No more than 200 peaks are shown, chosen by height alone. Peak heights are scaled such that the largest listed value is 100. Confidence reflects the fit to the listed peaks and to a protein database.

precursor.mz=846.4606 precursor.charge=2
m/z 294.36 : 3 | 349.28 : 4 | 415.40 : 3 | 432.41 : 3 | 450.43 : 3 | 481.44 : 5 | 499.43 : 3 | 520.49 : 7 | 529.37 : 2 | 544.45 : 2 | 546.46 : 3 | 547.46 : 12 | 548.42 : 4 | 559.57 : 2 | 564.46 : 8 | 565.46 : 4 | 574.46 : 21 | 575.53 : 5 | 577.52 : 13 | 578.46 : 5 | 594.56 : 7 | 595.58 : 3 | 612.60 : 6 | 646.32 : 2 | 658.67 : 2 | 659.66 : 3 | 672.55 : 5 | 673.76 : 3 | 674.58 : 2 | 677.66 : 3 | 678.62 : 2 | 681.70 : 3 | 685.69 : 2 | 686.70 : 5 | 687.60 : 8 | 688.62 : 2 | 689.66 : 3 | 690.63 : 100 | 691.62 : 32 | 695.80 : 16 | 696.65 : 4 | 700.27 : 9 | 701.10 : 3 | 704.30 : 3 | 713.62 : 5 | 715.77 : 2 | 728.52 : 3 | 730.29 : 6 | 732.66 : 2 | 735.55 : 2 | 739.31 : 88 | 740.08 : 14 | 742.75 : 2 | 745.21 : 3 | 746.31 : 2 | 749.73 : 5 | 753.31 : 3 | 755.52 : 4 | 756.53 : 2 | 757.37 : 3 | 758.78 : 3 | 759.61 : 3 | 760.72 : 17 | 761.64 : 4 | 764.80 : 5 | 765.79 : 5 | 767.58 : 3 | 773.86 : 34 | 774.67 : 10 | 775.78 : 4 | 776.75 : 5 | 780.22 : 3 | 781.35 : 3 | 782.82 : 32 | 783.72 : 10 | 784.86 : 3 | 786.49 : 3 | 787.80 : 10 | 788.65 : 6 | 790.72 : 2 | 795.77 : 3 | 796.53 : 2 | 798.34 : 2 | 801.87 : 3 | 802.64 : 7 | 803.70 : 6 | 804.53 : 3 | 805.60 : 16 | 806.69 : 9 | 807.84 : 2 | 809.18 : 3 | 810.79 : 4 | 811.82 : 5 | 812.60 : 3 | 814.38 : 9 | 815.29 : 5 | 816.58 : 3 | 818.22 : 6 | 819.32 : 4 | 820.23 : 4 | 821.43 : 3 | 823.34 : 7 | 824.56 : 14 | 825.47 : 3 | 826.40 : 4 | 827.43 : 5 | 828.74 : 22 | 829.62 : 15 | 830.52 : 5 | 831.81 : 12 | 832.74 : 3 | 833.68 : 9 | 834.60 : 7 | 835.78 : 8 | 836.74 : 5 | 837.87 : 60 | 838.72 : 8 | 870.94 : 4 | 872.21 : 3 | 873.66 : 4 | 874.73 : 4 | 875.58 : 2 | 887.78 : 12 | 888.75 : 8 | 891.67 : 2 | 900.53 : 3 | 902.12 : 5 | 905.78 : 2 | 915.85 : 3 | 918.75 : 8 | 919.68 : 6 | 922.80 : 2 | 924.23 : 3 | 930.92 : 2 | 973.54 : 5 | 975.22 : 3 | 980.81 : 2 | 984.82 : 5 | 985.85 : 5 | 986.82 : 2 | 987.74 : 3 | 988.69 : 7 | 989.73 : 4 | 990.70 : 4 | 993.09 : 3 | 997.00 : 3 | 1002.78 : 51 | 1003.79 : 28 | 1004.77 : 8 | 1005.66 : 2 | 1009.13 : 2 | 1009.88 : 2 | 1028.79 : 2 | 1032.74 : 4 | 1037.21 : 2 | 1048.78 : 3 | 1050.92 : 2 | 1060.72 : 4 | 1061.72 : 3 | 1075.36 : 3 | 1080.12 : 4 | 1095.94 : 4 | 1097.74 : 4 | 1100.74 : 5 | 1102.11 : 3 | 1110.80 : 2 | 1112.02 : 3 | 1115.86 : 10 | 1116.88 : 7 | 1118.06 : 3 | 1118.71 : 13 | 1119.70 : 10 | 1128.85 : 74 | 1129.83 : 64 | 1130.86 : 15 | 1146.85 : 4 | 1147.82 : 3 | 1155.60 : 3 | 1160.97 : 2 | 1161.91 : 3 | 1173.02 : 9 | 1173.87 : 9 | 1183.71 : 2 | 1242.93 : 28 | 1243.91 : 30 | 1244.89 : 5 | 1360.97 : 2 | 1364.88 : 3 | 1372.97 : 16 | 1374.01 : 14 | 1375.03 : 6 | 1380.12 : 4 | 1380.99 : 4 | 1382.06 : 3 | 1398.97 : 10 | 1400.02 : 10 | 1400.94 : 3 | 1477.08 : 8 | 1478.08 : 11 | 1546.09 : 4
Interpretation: KSPHNPIIDLGPEFK [secure]
Modified residues: none
Chemical formula: C78H122N20O22
Intensity explained: 49%
Bonds covered: 10 of 14
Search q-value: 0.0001
Residues whose order the peaks leave open: P3-H4, P6-I7, P12-E13, F14-K15
Ions assigned:
294.36  y2+
432.41  b4-H2O+
450.43  b4+
520.49  y4+
546.46  b5-H2O+
547.46  b5-NH3+
548.42  b5-NH3+ isotope
564.46  b5+
565.46  b5+ isotope
577.52  y5+
578.46  y5+ isotope
672.55  y6-H2O+
690.63  y6+
691.62  y6+ isotope
700.27  b13++
739.31  y13++
773.86  b14++ or y14-H2O++
774.67  b7+
775.78  b7+ isotope
782.82  y14++
805.60  y7+
806.69  y7+ isotope
837.87  p-H2O++
887.78  b8+
888.75  b8+ isotope
918.75  y8+
1002.78  b9+
1003.79  b9+ isotope
1110.80  y10-H2O+
1115.86  b10+
1116.88  b10+ isotope
1128.85  y10+
1129.83  y10+ isotope
1242.93  y11+
1398.97  b13+
1400.02  b13+ isotope
1477.08  y13+

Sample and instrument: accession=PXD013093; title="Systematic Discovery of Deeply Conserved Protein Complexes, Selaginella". Sample origin: Selaginella moellendorffii. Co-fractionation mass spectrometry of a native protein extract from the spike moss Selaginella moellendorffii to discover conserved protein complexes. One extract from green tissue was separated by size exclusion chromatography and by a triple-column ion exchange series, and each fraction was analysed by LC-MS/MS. Recorded for this sample: run type: fraction series; material: green tissue; extract: native protein extract, size exclusion chromatography; fraction: SEC fraction 26. Digestion protease: trypsin. Tandem mass spectra were obtained on Orbitrap Fusion Lumos. Fragments were measured at unit resolution, so match them within 0.5 m/z.